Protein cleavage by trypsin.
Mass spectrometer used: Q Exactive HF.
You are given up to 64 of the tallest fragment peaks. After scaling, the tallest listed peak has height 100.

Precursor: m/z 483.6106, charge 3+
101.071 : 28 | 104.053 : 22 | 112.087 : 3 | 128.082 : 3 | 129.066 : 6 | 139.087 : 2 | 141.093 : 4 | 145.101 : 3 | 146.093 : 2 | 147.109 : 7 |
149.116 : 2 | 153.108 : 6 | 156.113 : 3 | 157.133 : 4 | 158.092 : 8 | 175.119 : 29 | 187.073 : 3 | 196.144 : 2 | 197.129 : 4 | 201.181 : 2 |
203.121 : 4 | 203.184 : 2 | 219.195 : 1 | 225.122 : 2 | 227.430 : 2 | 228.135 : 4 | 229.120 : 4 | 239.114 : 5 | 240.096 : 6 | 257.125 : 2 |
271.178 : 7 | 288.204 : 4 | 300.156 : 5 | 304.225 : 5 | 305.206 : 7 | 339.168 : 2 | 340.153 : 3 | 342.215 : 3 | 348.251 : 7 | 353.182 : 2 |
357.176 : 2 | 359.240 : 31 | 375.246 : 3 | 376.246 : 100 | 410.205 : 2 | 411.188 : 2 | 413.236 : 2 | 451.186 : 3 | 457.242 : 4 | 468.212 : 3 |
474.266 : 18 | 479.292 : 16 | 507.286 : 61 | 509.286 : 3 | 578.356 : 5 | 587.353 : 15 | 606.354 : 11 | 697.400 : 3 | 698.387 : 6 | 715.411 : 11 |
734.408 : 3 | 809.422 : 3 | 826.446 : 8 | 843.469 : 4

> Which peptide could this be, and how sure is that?
(+304.21)-AMVQQLDALR [confident, 99%]

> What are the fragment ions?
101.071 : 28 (imm. Q) | 104.053 : 22 (imm. M) | 112.087 : 3 (imm. R-NH3) | 128.082 : 3 (none) | 129.066 : 6 (none) | 139.087 : 2 (none) | 141.093 : 4 (none) | 145.101 : 3 (none) | 146.093 : 2 (none) | 147.109 : 7 (none) |
149.116 : 2 (none) | 153.108 : 6 (none) | 156.113 : 3 (none) | 157.133 : 4 (none) | 158.092 : 8 (y1-NH3) | 175.119 : 29 (y1) | 187.073 : 3 (DA internal) | 196.144 : 2 (none) | 197.129 : 4 (none) | 201.181 : 2 (none) |
203.121 : 4 (none) | 203.184 : 2 (none) | 219.195 : 1 (none) | 225.122 : 2 (none) | 227.430 : 2 (none) | 228.135 : 4 (VQ internal) | 229.120 : 4 (y4-NH3²⁺) | 239.114 : 5 (none) | 240.096 : 6 (none) | 257.125 : 2 (QQ internal) |
271.178 : 7 (y2-NH3) | 288.204 : 4 (y2) | 300.156 : 5 (LDA internal) | 304.225 : 5 (none) | 305.206 : 7 (none) | 339.168 : 2 (none) | 340.153 : 3 (none) | 342.215 : 3 (y3-NH3) | 348.251 : 7 (a1) | 353.182 : 2 (none) |
357.176 : 2 (QLD internal) | 359.240 : 31 (y3) | 375.246 : 3 (none) | 376.246 : 100 (b1) | 410.205 : 2 (none) | 411.188 : 2 (none) | 413.236 : 2 (y7-H2O²⁺) | 451.186 : 3 (none) | 457.242 : 4 (y4-NH3) | 468.212 : 3 (none) |
474.266 : 18 (y4) | 479.292 : 16 (a2) | 507.286 : 61 (b2) | 509.286 : 3 (none) | 578.356 : 5 (a3) | 587.353 : 15 (y5) | 606.354 : 11 (b3) | 697.400 : 3 (y6-H2O) | 698.387 : 6 (y6-NH3) | 715.411 : 11 (y6) |
734.408 : 3 (b4) | 809.422 : 3 (none) | 826.446 : 8 (y7-NH3) | 843.469 : 4 (y7)

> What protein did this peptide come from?
Apolipoprotein A-IV (A0A8C2NWY7), residues 446 to 455 (not unique: other genes encoding it, 1).

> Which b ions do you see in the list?
b1, b2, b3 and b4.

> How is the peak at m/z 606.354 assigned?
mz=606.354; ion=b3; description=the first 3 residues (AMV), charge 1+